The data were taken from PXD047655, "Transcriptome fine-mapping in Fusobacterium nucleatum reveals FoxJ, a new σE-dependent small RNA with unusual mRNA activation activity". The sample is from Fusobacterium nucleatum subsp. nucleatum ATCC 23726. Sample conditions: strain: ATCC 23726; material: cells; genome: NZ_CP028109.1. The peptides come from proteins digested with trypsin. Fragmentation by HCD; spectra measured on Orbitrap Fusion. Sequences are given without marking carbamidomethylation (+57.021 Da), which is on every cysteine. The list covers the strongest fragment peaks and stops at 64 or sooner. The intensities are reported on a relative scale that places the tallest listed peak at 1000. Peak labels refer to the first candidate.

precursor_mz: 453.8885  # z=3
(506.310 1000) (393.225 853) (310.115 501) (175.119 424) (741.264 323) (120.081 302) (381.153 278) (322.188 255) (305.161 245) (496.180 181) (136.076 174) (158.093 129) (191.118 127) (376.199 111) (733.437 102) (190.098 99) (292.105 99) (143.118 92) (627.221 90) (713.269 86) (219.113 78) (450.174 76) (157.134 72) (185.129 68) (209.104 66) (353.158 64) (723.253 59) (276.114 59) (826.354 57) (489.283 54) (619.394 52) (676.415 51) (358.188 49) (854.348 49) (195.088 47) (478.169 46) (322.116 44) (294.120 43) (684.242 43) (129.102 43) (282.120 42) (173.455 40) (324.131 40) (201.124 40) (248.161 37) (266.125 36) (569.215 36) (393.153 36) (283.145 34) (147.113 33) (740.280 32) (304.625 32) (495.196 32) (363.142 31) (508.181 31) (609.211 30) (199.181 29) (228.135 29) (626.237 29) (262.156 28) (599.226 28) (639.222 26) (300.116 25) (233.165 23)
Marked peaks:
- immonium F, 120.081
- internal LA-CO, 157.134
- y1-NH3, 158.093
- y1, 175.119
- internal LA, 185.129
- internal AF-CO, 191.118
- internal GH, 195.088
- internal HA, 209.104
- internal AF, 219.113
- internal GGI, 228.135
- internal GHA, 266.125
- a3, 282.120
- b3-H2O, 292.105
- y2-NH3, 305.161
- b3, 310.115
- y2, 322.188
- internal HAN[Deamidated], 324.131
- a4, 353.158
- b4-H2O, 363.142
- y3-NH3, 376.199
- b4, 381.153
- y3, 393.225
- b5-H2O, 478.169
- y4-NH3, 489.283
- b5, 496.180
- y4, 506.310
- a6, 599.226
- b6-H2O, 609.211
- y5, 619.394
- b6, 627.221
- y6, 676.415
- b7, 684.242
- a8, 713.269
- b8-H2O, 723.253
- y7, 733.437
- b8, 741.264
- a9, 826.354
- b9, 854.348
ID: DGHAN[Deamidated]MGGILAFR (prob. 99%)
Modified residues: deamidation on N5 | Formula: C58H90N18O18S | Theoretical neutral mass: 1358.6401 Da | Error: +2.6 ppm | Backbone bonds with an ion: 10 of 12 | Protein's organism: Fusobacterium nucleatum | Precursor neutral mass: 1358.644 Da | Order taken from the database: D1-H3